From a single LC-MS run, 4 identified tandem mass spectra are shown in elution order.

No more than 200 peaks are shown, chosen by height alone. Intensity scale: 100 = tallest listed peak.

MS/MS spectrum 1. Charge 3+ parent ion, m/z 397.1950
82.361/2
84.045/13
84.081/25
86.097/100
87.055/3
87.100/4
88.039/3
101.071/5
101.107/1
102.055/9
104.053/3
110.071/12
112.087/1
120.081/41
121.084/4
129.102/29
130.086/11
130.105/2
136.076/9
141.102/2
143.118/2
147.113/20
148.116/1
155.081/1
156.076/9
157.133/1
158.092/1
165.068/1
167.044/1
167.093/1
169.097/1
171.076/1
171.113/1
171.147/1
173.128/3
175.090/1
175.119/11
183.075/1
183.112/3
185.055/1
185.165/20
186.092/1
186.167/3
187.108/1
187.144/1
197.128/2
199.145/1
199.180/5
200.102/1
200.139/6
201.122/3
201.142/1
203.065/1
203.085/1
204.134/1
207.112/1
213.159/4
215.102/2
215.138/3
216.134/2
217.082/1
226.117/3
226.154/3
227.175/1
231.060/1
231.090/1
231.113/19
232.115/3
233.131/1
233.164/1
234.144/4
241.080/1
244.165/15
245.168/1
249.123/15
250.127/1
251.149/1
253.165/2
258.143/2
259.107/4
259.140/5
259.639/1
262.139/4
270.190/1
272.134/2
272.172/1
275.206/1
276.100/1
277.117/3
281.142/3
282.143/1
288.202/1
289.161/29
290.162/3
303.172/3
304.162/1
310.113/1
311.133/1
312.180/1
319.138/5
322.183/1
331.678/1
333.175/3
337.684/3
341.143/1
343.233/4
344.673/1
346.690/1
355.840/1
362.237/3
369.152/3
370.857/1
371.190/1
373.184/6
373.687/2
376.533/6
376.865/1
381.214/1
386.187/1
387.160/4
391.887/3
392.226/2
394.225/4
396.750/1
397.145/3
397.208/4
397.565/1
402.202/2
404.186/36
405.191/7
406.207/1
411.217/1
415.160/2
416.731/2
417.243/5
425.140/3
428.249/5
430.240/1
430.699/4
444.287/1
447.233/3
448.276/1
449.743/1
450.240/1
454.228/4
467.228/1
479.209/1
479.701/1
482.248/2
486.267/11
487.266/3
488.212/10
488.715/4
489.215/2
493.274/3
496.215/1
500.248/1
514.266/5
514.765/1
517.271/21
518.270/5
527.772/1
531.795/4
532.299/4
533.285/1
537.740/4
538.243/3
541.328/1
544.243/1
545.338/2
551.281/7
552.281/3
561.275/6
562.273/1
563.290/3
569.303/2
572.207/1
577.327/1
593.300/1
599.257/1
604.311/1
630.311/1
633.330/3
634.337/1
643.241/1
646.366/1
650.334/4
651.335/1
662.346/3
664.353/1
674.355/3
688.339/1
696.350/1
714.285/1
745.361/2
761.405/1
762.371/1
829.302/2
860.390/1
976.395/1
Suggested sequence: LVDDGHFAADK at M+2
Conf.: very high, 98%
Lower-ranked matches: n/a
Peaks accounted for: L/I immonium at 86.097; F immonium at 120.081; y1-H2O at 129.102; K-NH3 immonium at 84.081; y1 at 147.113; a2 at 185.165; H immonium at 110.071; y1-NH3 at 130.086; y9 2+ at 488.212; y5 at 551.281; y7 2+ at 373.184; y10 2+ at 537.740; y8 2+ at 430.699; L/I immonium M+1 at 87.100; y9 2+ M+1 at 488.715; y2 at 262.139; F immonium M+1 at 121.084; b2 at 213.159; D immonium at 88.039; y10 2+ M+1 at 538.243; y5 M+1 at 552.281; int DDGH at 425.140; y3 at 333.175; a2 M+1 at 186.167; y7 at 745.361; y1-H2O M+1 at 130.105; y9 2+ M+2 at 489.215; y7 2+ M+1 at 373.687; y6 at 688.339; y9-NH3 2+ at 479.701; K immonium at 101.107; y6 2+ at 344.673; y8 at 860.390; y3 2+ at 167.093; y1 M+1 at 148.116; y9-H2O 2+ at 479.209; int DGH at 310.113

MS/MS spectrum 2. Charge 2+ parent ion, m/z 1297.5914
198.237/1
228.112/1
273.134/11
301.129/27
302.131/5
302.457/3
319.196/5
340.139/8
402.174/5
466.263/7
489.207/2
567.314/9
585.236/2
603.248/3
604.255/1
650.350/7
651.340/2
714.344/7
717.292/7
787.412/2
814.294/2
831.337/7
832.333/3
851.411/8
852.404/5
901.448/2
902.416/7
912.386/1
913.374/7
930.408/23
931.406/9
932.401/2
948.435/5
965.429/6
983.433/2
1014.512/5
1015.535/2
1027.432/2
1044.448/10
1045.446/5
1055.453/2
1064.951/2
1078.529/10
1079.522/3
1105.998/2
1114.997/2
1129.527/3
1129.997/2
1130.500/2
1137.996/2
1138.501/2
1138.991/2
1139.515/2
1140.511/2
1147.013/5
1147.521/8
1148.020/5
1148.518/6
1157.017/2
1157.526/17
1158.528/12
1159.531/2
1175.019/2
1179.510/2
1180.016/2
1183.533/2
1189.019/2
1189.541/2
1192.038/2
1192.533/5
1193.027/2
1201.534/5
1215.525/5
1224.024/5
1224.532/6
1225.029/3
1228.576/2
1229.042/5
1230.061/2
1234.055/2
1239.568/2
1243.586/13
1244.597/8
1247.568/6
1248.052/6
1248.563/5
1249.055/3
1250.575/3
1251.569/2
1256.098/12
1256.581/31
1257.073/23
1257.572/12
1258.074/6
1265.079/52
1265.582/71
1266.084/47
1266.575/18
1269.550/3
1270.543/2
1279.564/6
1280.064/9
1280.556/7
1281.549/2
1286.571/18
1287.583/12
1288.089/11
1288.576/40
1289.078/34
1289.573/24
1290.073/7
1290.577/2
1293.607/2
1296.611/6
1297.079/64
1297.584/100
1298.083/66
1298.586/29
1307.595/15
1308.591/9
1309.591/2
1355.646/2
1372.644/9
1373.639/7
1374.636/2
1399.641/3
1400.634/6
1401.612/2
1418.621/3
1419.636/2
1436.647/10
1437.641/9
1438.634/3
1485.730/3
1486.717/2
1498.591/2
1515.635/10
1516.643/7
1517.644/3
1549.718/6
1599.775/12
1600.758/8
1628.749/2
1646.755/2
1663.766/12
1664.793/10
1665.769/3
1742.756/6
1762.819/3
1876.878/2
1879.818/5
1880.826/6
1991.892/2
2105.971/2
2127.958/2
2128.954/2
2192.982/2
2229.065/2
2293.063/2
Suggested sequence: HYTSNNNVNIEGGDINHM[Oxidation]TFTAK at M+1
Conf.: very high, 99%
Lower-ranked matches: n/a
Peaks accounted for: prec 2+ M+1 at 1297.584; prec-CH4SO 2+ M+1 at 1265.582; prec 2+ M+2 at 1298.083; prec 2+ at 1297.079; prec-CH4SO 2+ at 1265.079; prec-CH4SO 2+ M+2 at 1266.084; prec-NH3 2+ at 1288.576; prec-NH3 2+ M+1 at 1289.078; prec 2+ M+3 at 1298.586; b2 at 301.129; prec-NH3 2+ M+2 at 1289.573; b8 at 930.408; prec-CH4SO 2+ M+3 at 1266.575; b11 at 1286.571; b10 at 1157.526; y12 at 1307.595; b11 M+1 at 1287.583; y15 at 1663.766; b10 M+1 at 1158.528; y15-CH4SO at 1599.775; a2 at 273.134; b9 at 1044.448; y13 at 1436.647; y9 at 1078.529; b14 at 1515.635; b8 M+1 at 931.406; y5 at 567.314; y13-CH4SO at 1372.644; y12 M+1 at 1308.591; y13 M+1 at 1437.641; y7 at 851.411; y21 2+ M+1 at 1147.521; b7 at 831.337; b6 at 717.292; y6 at 714.344; y13-CH4SO M+1 at 1373.639; b14 M+1 at 1516.643; y6-CH4SO at 650.350; prec-NH3 2+ M+3 at 1290.073; b8-NH3 at 913.374; y4 at 466.263; b22 2+ M+1 at 1224.532; b17 M+1 at 1880.826; b13 at 1400.634; b16 at 1742.756; y8 at 965.429; y21 2+ M+3 at 1148.518; y14 at 1549.718; b9 M+1 at 1045.446; b3 at 402.174; y21 2+ at 1147.013; b2 M+1 at 302.131; b22 2+ at 1224.024; y21 2+ M+2 at 1148.020; b22-NH3 2+ at 1215.525; y8-NH3 at 948.435; b17 at 1879.818; y3 at 319.196; y13-H2O at 1418.621; b22 2+ M+2 at 1225.029; b14 M+2 at 1517.644; b5 at 603.248; y14-CH4SO at 1485.730; b7 M+1 at 832.333; b11-NH3 at 1269.550; y16 at 1762.819; y13 M+2 at 1438.634; a10 at 1129.527; y11 at 1250.575; y21 at 2293.063; y8-CH4SO at 901.448; y12 M+2 at 1309.591; y22 2+ at 1228.576; b20 2+ at 1137.996; b15 at 1628.749; b10-NH3 at 1140.511; b8 M+2 at 932.401; b21-H2O 2+ at 1179.510; b10-H2O at 1139.515; b14-NH3 at 1498.591; y17 at 1876.878; b20 2+ M+1 at 1138.501; b21-H2O 2+ M+1 at 1180.016; y15-NH3 at 1646.755; b11-NH3 M+1 at 1270.543; b10 M+2 at 1159.531; b19-H2O 2+ at 1055.453; y11 M+1 at 1251.569; y13-H2O M+1 at 1419.636; y13-CH4SO M+2 at 1374.636; b4 at 489.207; b7-NH3 at 814.294; b5-H2O at 585.236; b9-NH3 at 1027.432; b8-H2O at 912.386; b5 M+1 at 604.255

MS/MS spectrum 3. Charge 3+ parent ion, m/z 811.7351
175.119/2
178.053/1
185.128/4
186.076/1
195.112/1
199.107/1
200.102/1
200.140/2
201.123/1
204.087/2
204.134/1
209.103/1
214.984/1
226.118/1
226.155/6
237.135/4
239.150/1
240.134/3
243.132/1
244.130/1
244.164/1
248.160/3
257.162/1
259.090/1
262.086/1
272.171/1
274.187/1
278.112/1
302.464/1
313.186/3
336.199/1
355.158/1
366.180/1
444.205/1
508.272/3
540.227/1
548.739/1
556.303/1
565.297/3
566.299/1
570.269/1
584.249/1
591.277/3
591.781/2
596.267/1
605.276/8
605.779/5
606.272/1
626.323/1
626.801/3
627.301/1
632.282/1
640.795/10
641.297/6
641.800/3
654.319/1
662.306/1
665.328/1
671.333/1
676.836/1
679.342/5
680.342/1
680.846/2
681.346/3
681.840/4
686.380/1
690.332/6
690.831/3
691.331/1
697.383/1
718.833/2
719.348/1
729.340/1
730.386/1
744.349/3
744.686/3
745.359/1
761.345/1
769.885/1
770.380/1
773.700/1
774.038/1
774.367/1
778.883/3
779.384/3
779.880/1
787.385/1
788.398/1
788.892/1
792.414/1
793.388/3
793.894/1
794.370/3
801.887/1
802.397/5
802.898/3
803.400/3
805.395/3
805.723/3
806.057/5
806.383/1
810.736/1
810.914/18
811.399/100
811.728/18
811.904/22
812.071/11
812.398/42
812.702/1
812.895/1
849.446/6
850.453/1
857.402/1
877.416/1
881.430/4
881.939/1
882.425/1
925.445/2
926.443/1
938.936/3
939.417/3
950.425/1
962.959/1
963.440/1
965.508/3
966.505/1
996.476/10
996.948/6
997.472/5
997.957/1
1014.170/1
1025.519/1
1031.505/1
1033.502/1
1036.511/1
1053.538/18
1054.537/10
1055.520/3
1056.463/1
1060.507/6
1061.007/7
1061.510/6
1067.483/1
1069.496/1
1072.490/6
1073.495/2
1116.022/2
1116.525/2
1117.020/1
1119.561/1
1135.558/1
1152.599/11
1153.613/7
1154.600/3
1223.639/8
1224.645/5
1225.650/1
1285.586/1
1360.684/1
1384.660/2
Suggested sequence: LAQKDDGESQHAVGFGINGPYTK at M+1
Conf.: very high, 99%
Lower-ranked matches: n/a
Peaks accounted for: prec 3+ at 811.399; prec 3+ M+1 at 811.728; y10 at 1053.538; y11 at 1152.599; y10 M+1 at 1054.537; b12 2+ at 640.795; y12 at 1223.639; b11 2+ at 605.276; y20 2+ M+1 at 1061.007; b10 at 1072.490; y20 2+ M+2 at 1061.510; b12 2+ M+1 at 641.297; y20 2+ at 1060.507; b13 2+ at 690.332; y8 at 849.446; b11 2+ M+1 at 605.779; y6 at 679.342; prec-H2O 3+ M+2 at 806.057; y12 M+1 at 1224.645; b2 at 185.128; y17 2+ at 881.430; b13 2+ M+1 at 690.831; prec-H2O 3+ M+1 at 805.723; b12 2+ M+2 at 641.800; y2 at 248.160; y13 2+ M+1 at 681.346; b3 at 313.186; y5 at 565.297; y18 2+ at 938.936; prec-H2O 3+ at 805.395; y4 at 508.272; y21-NH3 2+ M+1 at 1116.525; b10 M+1 at 1073.495; b14 2+ at 718.833; y21-NH3 2+ at 1116.022; y13 2+ at 680.846; b18-H2O 2+ at 925.445; b17 2+ at 877.416; y22 3+ M+1 at 774.038; b6 at 671.333; y8 M+1 at 850.453; y22 3+ at 773.700; y7 at 792.414; y12 M+2 at 1225.650; int KD at 244.130; b13 2+ M+2 at 691.331; int QK at 257.162; y10-NH3 at 1036.511; y6 M+1 at 680.342; b12-NH3 2+ at 632.282; y11-NH3 at 1135.558; y17 2+ M+1 at 881.939; y21-NH3 2+ M+2 at 1117.020; b5 at 556.303; b19 2+ at 962.959; y15 2+ at 788.398; y13 at 1360.684; int AQ at 200.102; b8 at 857.402; y6-NH3 at 662.306; y5 M+1 at 566.299; y22 3+ M+2 at 774.367; b6-NH3 at 654.319; b11-H2O 2+ at 596.267; int HA at 209.103

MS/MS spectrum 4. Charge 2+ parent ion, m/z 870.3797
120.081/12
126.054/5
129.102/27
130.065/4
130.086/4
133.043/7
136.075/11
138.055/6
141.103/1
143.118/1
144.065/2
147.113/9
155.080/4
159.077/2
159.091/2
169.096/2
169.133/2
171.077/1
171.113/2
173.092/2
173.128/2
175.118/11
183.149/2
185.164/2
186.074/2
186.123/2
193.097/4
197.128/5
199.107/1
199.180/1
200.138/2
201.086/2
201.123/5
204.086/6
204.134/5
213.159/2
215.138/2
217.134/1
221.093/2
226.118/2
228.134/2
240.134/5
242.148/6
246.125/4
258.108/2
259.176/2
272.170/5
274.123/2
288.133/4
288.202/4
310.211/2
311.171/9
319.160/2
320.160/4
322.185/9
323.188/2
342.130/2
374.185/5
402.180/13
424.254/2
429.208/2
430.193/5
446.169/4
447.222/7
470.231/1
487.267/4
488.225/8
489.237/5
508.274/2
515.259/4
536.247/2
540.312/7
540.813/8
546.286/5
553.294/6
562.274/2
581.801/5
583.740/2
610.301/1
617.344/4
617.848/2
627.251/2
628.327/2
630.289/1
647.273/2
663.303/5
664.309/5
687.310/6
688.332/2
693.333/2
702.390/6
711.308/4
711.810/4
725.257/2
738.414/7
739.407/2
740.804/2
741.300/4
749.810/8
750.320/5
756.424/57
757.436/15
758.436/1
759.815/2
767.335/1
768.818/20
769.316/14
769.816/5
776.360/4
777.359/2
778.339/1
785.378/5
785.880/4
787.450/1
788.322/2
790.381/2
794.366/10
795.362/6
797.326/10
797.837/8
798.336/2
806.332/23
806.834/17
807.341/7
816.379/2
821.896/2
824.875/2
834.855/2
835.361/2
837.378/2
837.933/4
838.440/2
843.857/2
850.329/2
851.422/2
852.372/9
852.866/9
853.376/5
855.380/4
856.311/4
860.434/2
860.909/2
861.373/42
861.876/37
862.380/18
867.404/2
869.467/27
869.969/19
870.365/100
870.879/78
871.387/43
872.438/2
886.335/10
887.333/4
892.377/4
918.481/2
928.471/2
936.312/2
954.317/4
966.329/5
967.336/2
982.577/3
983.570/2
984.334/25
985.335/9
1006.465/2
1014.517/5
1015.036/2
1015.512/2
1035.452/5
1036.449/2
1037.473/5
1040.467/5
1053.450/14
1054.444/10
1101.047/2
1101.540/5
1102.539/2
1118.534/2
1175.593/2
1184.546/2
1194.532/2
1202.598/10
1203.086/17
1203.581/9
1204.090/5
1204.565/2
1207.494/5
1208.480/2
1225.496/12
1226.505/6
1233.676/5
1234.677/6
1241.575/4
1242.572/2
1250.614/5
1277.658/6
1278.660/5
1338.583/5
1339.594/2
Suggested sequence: AGLC[Carbamidomethyl]IGDSGDPLVQDGK plus a calcium ion in place of two protons (+37.947 Da), site not determined
Conf.: high, 90%
Lower-ranked matches: n/a
Peaks accounted for: y7 at 756.424; prec-H2O 2+ at 861.373; prec-H2O 2+ M+1 at 861.876; y1-H2O at 129.102; b10 at 984.334; prec-H2O 2+ M+2 at 862.380; y10 at 1053.450; b4 at 402.180; y12 at 1225.496; y10 M+1 at 1054.444; b10 M+1 at 985.335; y1 at 147.113; y14 2+ at 749.810; y7-H2O at 738.414; C(cam) immonium at 133.043; y4 at 447.222; b7 at 687.310; b3 at 242.148; int PLVQD at 553.294; y12 M+1 at 1226.505; y13 at 1338.583; b10-H2O at 966.329; y5 at 546.286; a4 at 374.185; y2 at 204.134; y12-H2O at 1207.494; y4-NH3 at 430.193; y8-NH3 at 892.377; b5 at 515.259; a5 at 487.267; int C[Carbamidomethyl]IGD at 446.169; y14-NH3 2+ at 741.300; y1-NH3 at 130.086; y4-H2O at 429.208; y16 2+ at 834.855; y13 M+1 at 1339.594; y12-NH3 at 1208.480; y14-H2O 2+ at 740.804; y3 at 319.160; y16 2+ M+1 at 835.361; b10-H2O M+1 at 967.336; y2-H2O at 186.123; int PLV at 310.211

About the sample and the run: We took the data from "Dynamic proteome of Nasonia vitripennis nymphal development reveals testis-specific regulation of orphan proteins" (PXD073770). The sample analysed here came from Nasonia vitripennis. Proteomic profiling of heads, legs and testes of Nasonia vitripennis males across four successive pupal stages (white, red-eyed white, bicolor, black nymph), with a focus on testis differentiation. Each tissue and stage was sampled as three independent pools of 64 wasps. The digestion used trypsin. MS used: Q Exactive HF.